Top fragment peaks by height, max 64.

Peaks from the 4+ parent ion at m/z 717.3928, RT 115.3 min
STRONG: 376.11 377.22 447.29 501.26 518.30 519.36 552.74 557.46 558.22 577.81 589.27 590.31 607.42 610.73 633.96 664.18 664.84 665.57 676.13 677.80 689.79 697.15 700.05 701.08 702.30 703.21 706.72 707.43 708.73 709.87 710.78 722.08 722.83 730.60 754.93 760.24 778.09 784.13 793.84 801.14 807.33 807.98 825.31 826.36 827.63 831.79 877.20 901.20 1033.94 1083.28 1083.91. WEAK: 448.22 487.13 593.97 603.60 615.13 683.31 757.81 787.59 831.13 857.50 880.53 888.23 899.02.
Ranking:
1. [+229.1629]-THC[+57.0215]PIYLVNVSSISAGDVIAAAK[+229.1629] with a sodium ion in place of a proton (+21.982 Da); the site is not settled - 0.90
From protein: Dihydropyrimidinase-related protein 5 (Dpysl5, Q9EQF6)
Annotation: y1 = 376.11; y2 = 447.29; y2 isotope = 448.22; b6++ or y3-NH3 = 501.26; y3 = 518.30; y4 = 589.27; b8++ = 607.42; y11++ = 633.96; b12++ or y6 = 801.14; y15++ = 827.63; b13++ = 857.50; y16++ = 877.20; b14++ = 901.20; b18++ = 1083.28

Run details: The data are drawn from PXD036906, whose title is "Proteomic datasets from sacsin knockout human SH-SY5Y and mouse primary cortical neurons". Material from Mus musculus was analysed. The enzyme used for digestion was trypsin. Note that fragmentation was by CID. Fragment masses are of low resolution, good to about 0.5 m/z.